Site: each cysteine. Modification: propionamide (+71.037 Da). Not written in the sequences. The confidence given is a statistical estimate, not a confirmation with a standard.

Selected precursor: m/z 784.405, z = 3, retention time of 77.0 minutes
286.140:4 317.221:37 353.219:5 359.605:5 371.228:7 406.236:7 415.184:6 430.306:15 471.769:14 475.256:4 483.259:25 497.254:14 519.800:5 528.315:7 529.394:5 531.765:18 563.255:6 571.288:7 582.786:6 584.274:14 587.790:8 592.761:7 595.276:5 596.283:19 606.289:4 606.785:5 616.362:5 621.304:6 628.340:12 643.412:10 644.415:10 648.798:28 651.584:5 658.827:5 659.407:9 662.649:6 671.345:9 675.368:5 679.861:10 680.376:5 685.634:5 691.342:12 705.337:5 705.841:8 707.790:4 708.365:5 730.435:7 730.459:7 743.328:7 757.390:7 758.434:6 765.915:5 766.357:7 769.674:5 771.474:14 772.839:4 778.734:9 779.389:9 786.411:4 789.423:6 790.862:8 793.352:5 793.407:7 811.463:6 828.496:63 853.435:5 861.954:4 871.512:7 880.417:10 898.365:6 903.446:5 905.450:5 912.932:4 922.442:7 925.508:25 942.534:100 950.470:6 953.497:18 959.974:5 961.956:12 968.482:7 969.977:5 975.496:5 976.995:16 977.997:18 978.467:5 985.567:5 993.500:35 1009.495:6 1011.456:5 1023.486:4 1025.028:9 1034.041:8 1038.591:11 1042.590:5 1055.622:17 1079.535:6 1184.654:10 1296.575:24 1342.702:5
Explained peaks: 286.140: b3+, 317.221: y3+, 406.236: y8-NH3++, 430.306: y4+, 471.769: y9++, 497.254: b9++, 519.800: y10-NH3++, 528.315: y10++, 584.274: b10++, 643.412: y6+, 648.798: b11++, 671.345: y12-NH3++, 679.861: y12++, 705.337: b12++, 705.841: b12++ iso1, 771.474: y7+, 778.734: prec-NH3+++, 790.862: b14++, 793.407: y14++, 811.463: y8-NH3+, 828.496: y8+, 853.435: y15-NH3++, 861.954: y15++, 880.417: b8+, 925.508: y9-NH3+, 942.534: y9+, 968.482: y17-NH3++, 975.496: b9-H2O+, 976.995: y17++, 993.500: b9+, 1009.495: b18-NH3++, 1025.028: y18-NH3++, 1038.591: y10-NH3+, 1055.622: y10+, 1184.654: y11+, 1296.575: b11+
Top candidate: N[Deamidated]GLLTEHNICEINGQNVIGLK
P(correct): 98%
Mods: deamidation on N1
Protein: Syntenin-1 (SDCBP, O00560)
Taxon: Homo sapiens
Neutral mass: 2350.193 Da

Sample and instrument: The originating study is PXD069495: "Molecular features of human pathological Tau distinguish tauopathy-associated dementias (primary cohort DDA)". This one is from Homo sapiens. Protein digestion was performed with trypsin. Analysis was carried out on timsTOF Pro.